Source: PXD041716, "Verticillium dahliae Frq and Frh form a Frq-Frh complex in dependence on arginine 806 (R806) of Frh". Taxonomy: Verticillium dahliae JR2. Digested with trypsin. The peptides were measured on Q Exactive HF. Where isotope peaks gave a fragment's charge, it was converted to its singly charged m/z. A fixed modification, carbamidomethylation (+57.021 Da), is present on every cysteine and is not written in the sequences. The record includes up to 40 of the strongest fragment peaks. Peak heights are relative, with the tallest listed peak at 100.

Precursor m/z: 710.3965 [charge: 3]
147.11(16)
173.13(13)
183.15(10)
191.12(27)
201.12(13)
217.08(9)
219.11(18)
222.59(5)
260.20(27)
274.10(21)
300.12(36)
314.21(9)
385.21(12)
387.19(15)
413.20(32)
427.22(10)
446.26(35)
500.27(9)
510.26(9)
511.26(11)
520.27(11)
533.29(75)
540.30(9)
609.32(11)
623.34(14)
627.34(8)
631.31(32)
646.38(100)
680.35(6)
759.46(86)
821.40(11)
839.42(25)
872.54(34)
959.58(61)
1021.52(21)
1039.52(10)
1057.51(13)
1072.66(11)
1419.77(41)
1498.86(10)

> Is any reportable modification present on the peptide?
No.

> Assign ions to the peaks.
* 147.11 = y1
* 173.13 = internal-LS-28
* 191.12 = a2
* 201.12 = internal-LS
* 217.08 = internal-SE
* 219.11 = b2
* 260.20 = y2
* 274.10 = internal-SGE
* 300.12 = internal-PSD
* 314.21 = internal-LSL
* 387.19 = internal-LSGE
* 413.20 = internal-PSDL
* 427.22 = internal-PLSE
* 446.26 = y4
* 510.26 = internal-PSDLP
* 533.29 = y5
* 540.30 = internal-PLSEL
* 623.34 = internal-PSDLPL
* 627.34 = internal-PLSELS
* 631.31 = b6
* 646.38 = y6
* 759.46 = y7
* 872.54 = y8
* 959.58 = y9
* 1039.52 = b10-18
* 1057.51 = b10
* 1072.66 = y10
* 1498.86 = y14

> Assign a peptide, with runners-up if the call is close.
FAPSDLPLSELSLLLSGEIK - near certain, 99%

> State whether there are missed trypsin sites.
The peptide contains none.

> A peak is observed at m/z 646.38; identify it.
m/z 646.38 represents y6, namely the last 6 residues (LSGEIK), charge 1+.

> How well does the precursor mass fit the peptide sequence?
The m/z should be 710.3962 in theory, so the error is +0.4 ppm.